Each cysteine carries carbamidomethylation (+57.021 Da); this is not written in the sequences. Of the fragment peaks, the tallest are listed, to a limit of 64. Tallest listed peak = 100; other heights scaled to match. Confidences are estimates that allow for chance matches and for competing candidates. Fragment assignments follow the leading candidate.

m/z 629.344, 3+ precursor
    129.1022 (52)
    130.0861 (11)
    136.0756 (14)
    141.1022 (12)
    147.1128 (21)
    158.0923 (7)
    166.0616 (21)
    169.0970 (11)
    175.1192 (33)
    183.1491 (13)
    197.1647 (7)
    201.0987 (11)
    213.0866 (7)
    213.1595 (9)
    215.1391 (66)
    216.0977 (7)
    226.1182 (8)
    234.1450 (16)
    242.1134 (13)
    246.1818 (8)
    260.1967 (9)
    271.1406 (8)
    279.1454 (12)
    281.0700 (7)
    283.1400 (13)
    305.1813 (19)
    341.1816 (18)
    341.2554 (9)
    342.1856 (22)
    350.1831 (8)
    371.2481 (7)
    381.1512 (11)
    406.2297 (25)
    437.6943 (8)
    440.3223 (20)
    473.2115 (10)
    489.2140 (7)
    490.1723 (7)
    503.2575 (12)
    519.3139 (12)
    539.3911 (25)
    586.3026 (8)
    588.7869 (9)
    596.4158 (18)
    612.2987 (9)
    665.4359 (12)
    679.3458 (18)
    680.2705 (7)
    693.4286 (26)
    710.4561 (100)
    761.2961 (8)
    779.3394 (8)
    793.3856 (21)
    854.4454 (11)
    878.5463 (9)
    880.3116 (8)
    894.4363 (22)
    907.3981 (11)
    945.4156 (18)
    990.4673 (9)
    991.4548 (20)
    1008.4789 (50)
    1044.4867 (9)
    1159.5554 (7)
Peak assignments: 147.1128 (y1); 234.1450 (y2); 305.1813 (y3); 406.2297 (y4); 519.3139 (y5); 679.3458 (y6); 793.3856 (y7); 894.4363 (y8); 1008.4789 (y9); 588.7869 (y11++); 341.2554 (b3); 440.3223 (b4); 539.3911 (b5); 596.4158 (b6); 710.4561 (b7); 878.5463 (b9); 129.1022 (y1-H2O); 130.0861 (y1-NH3); 990.4673 (y9-H2O); 991.4548 (y9-NH3); 693.4286 (b7-NH3); 141.1022 (PA-CO internal); 169.0970 (PA internal); 213.1595 (VI internal); 215.1391 (LT internal); 216.0977 (NT internal); 271.1406 (VGN internal); 283.1400 (NPA internal); 489.2140 (TNCL internal); 490.1723 (NTNC internal)
Suggested sequence: KVIVVGNPANTNCLTASK
Probability correct: 0.99
PTMs: only the fixed ones
Monoisotopic mass: 1885.0091 Da
Source protein: Malate dehydrogenase, cytoplasmic (MDH1, P40925)
Location: 125-142
Precursor neutral mass: 1885.010 Da

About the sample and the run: The sample derives from Homo sapiens. Sample details: clinical group: histologically normal; time: fetal; material: liver; extract: basic reversed-phase peptide fractionation; method: basic reversed-phase fractionation, LTQ Orbitrap Elite; fraction: 11. Fragmented by HCD.